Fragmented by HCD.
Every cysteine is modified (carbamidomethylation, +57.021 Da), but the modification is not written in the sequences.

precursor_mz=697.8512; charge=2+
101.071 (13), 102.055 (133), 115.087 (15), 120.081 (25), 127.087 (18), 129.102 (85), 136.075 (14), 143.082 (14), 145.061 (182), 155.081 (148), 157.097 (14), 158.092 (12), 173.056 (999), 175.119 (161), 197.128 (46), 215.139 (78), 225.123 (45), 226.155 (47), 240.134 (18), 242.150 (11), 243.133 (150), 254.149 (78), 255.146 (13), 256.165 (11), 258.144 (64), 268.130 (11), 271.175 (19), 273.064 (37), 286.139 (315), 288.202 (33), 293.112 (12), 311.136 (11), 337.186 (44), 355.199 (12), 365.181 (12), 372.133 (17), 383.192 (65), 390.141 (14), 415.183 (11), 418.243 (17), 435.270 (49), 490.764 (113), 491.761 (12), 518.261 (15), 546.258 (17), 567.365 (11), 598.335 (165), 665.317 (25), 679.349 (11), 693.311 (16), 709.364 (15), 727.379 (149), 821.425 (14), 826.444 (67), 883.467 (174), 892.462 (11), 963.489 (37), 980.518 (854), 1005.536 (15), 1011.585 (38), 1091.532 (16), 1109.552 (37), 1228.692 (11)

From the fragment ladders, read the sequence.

Precursor (2+) at m/z 697.8512: neutral mass 1393.688 Da.

y series, C-terminal residue first, counted from water plus a proton (19.018):
y1 175.119: +156.101 = R
y2 288.202: +113.083 = L/I
y3 435.270: +147.068 = F
y4 598.335: +163.065 = Y
y5 727.379: +129.044 = E
y6 826.444: +99.065 = V
y7 883.467: +57.023 = G
y8 980.518: +97.051 = P
y9 1109.552: +129.034 = E
Difference between MH+ and the last y ion: 285.14 = a gap that could be E + R, or V + W

b ladder (N-terminus first), start = proton (1.007):
b ion 173.056: +172.049 = a gap that could be D + G
b ion 286.139: +113.083 = L/I
b ion 415.183: +129.044 = E

Result: <gap 172.049>LEPGVEYFLR, incomplete where a mass is shown. Each L may be isoleucine.

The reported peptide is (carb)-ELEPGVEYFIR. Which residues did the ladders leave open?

Gap 172.049 -> (carb)-E (172.048)
Calculated mass 1393.688 Da; observed 1393.688 Da.

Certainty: very high
Interpreted peaks:
102.055,Imm-E
120.081,Imm-F
127.087,int PG-CO
129.102,int GV-CO
136.075,Imm-Y
145.061,a1
155.081,int PG
157.097,int GV
158.092,y1-NH3
173.056,b1
175.119,y1
215.139,int LE-CO
225.123,int LE-H2O
243.133,int LE
254.149,int PGV
258.144,a2
268.130,b2-H2O
271.175,y2-NH3
286.139,b2
288.202,y2
293.112,int EY
311.136,int YF
383.192,int EPGV
415.183,b3
418.243,y3-NH3
435.270,y3
490.764,y8^2
546.258,int PGVEY
598.335,y4
709.364,y5-H2O
727.379,y5
826.444,y6
883.467,y7
963.489,y8-NH3
980.518,y8
1109.552,y9